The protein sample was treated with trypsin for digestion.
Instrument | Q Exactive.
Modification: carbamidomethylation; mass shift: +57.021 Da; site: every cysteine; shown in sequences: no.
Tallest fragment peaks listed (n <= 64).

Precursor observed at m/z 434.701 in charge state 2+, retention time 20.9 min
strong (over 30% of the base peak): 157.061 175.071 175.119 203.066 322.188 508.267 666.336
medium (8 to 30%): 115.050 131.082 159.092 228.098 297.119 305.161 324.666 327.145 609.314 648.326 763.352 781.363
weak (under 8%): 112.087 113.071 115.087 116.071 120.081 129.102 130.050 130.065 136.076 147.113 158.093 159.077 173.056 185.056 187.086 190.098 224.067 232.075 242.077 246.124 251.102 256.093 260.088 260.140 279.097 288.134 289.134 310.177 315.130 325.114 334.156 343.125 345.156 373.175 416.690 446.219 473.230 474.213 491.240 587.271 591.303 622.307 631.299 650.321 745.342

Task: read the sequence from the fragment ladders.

Precursor m/z 434.701, charge 2+, neutral mass 867.387 Da.

y ladder, starting at 19.018 for water plus a proton, read from the C-terminus:
y1 175.119: +156.101 = R
y2 322.188: +147.069 = F
y3 508.267: +186.079 = W
y4 609.314: +101.047 = T
y5 666.336: +57.022 = G
y6 781.363: +115.027 = D
Last y ion to whole peptide (MH+): 87.03 = S

From a start of one proton (1.007), the b ions read from the N-terminal end:
b2 203.066: +202.059 = tentatively A + M, or D + S, order unknown
b3 260.088: +57.022 = G

The peptide comes out as SDGTWFR, calculated mass 867.388 Da.

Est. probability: 0.99
Peak identities:
* 112.087 = R-NH3 immonium
* 120.081 = F immonium
* 131.082 = int GT-CO
* 158.093 = y1-NH3
* 159.077 = int GT
* 159.092 = W immonium
* 173.056 = int DG
* 175.071 = a2
* 175.119 = y1
* 185.056 = b2-H2O
* 203.066 = b2
* 242.077 = b3-H2O
* 260.088 = b3
* 260.140 = int TW-CO
* 288.134 = int TW
* 305.161 = y4++
* 322.188 = y2
* 324.666 = y5-H2O++
* 327.145 = int GTW-H2O
* 334.156 = int WF
* 343.125 = b4-H2O
* 345.156 = int GTW
* 491.240 = y3-NH3
* 508.267 = y3
* 591.303 = y4-H2O
* 609.314 = y4
* 648.326 = y5-H2O
* 666.336 = y5
* 763.352 = y6-H2O
* 781.363 = y6